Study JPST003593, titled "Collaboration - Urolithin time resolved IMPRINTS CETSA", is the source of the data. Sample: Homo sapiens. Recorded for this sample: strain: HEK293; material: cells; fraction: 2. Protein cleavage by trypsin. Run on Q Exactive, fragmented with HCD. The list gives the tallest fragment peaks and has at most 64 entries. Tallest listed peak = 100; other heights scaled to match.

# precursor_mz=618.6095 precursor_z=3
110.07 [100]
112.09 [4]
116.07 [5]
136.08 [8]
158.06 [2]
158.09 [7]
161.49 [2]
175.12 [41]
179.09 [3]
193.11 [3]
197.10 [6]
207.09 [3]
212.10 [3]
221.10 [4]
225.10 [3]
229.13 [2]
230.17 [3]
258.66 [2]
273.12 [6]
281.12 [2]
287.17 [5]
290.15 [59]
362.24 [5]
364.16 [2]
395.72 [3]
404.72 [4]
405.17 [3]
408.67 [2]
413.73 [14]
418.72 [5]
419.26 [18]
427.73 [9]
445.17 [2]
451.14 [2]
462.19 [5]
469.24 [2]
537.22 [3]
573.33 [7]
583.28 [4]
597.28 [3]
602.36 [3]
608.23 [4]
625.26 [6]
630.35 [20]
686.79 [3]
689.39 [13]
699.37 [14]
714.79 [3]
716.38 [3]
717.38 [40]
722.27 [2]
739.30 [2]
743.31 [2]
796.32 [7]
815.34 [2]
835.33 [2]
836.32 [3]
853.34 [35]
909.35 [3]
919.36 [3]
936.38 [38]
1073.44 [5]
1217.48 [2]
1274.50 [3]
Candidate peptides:
#1 (tmtpro)-GGPGGSHM(ox)GGNYGDDR	99%
Modified residues: a TMTpro tag on the N-terminus and oxidation on M8
Molecular formula: C68[13C]7H113N23[15N]2O28S
Calculated monoisotopic mass: 1852.8083 Da
Share of listed intensity explained: 84%
Cleavages seen: 14 of 15
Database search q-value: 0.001
Protein: RNA-binding protein FUS (FUS, P35637)
Residues: 457-472
Organism: Homo sapiens
Peptide ends: one end was not made by the enzyme
Order taken from the database: P3-G4
Fragment assignments: immonium H = 110.07 | immonium R-NH3 = 112.09 | immonium Y = 136.08 | y1-NH3 = 158.09 | y1 = 175.12 | internal SH-CO = 197.10 | internal SH-H2O = 207.09 | internal GPG = 212.10 | internal SH = 225.10 | y2-NH3 = 273.12 | y2 = 290.15 | b1 = 362.24 | y3 = 405.17 | b7-H2O(2+) = 418.72 | b2 = 419.26 | b7(2+) = 427.73 | y4-NH3 = 445.17 | internal YGDD = 451.14 | y4 = 462.19 | b4 = 573.33 | precursor-CH4SO(3+) = 597.28 | a5 = 602.36 | y5-NH3 = 608.23 | y5 = 625.26 | b5 = 630.35 | a6 = 689.39 | b6-H2O = 699.37 | b6 = 717.38 | y6-NH3 = 722.27 | y6 = 739.30 | y7 = 796.32 | y8-H2O = 835.33 | y8-NH3 = 836.32 | y8 = 853.34 | y9-CH4SO = 936.38 | y10-CH4SO = 1073.44